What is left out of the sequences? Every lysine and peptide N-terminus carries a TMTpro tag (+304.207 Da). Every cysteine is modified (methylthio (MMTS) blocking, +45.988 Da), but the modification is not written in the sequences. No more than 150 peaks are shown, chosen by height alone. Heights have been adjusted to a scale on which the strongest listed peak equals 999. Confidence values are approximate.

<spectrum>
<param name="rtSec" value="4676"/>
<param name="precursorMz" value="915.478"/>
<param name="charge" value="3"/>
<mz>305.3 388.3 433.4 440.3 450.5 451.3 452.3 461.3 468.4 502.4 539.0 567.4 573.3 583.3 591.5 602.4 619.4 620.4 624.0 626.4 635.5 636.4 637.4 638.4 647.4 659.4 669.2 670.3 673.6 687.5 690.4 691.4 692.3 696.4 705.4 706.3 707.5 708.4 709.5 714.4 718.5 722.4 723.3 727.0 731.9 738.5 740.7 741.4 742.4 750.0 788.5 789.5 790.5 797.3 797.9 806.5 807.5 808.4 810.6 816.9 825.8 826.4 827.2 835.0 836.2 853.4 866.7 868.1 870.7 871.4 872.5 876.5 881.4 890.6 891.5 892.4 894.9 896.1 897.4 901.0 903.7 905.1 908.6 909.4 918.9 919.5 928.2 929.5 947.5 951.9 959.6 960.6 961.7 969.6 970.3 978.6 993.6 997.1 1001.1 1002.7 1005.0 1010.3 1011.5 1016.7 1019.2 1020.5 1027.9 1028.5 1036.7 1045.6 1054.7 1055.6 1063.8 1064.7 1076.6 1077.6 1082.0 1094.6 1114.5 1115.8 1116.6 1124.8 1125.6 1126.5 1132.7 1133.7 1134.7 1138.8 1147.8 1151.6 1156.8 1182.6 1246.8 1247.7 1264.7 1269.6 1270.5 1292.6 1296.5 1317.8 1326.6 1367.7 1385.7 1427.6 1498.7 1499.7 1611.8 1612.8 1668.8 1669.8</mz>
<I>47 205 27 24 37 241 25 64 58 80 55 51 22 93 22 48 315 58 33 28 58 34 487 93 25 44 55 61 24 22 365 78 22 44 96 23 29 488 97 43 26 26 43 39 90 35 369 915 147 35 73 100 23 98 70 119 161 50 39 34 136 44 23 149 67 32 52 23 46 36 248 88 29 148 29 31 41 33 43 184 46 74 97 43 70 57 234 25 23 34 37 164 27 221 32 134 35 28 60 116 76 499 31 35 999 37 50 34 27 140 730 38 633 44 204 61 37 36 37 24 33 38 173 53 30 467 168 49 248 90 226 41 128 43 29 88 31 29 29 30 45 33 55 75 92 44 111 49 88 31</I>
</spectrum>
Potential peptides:
1. YDSAPATDGSGTALGWT(-h2o)VAWK (90%)
Mods: dehydration on T17; Molecular formula: C113[13C]14H188N26[15N]4O37; Theoretical neutral mass: 2743.4103 Da; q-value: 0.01; Protein match: Streptavidin (P22629); Position in protein: 84-104; Organism: Streptomyces avidinii; Neutral mass: 2743.412 Da; Stretches of unproven order: P5-T7
Peak annotations: b18²⁺ (1019.2), b4 (741.4), b19²⁺ (1054.7), y3 (708.4), y2 (637.4), y7 (1133.7), b13-H2O²⁺ (740.7), y3-H2O (690.4), y2-H2O (619.4), y5-H2O (872.5), b20²⁺ (1147.8), y1 (451.3), b16²⁺ (928.2), b17²⁺ (969.6), y6 (1076.6), b8 (1125.6), y7 isotope (1134.7), b17-H2O²⁺ (960.6), y4 (807.5), b15²⁺ (835.0), y5 (890.6), b4 isotope (742.4), b19-H2O²⁺ (1045.6), b15-H2O²⁺ (825.8), y8 (1246.8), b14²⁺ (806.5), y17²⁺ (1002.7), b14 (1611.8), y4-H2O (789.5), b14-H2O²⁺ (797.3), y3 isotope (709.5), b12-H2O²⁺ (705.4), y2 isotope (638.4), b2 (583.3), b13 (1498.7), b10 (1269.6), b15 (1668.8), b12 (1427.6), b3 (670.3), y6 isotope (1077.6), b1 (468.4), b8 isotope (1126.5), y4 isotope (808.4), b14 isotope (1612.8), b11 (1326.6), b13 isotope (1499.7), y8 isotope (1247.7), b4-H2O (723.3), b9 (1182.6), y11²⁺ (738.5), y7-NH3 (1116.6), b15 isotope (1669.8), b10 isotope (1270.5), y9 (1317.8), y1 isotope (452.3), a1 (440.3), y14²⁺ (868.1)

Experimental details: The sample analysed here came from Homo sapiens. Conditions of this sample: strain: neuroblastoma cell line expressing inducible ALK-BirA*; material: cells; extract: streptavidin pull-down of biotinylated proteins. Digestion protease: trypsin. Which instrument and fragmentation? Orbitrap Fusion Lumos and CID. Fragment masses are of low resolution, good to about 0.5 m/z.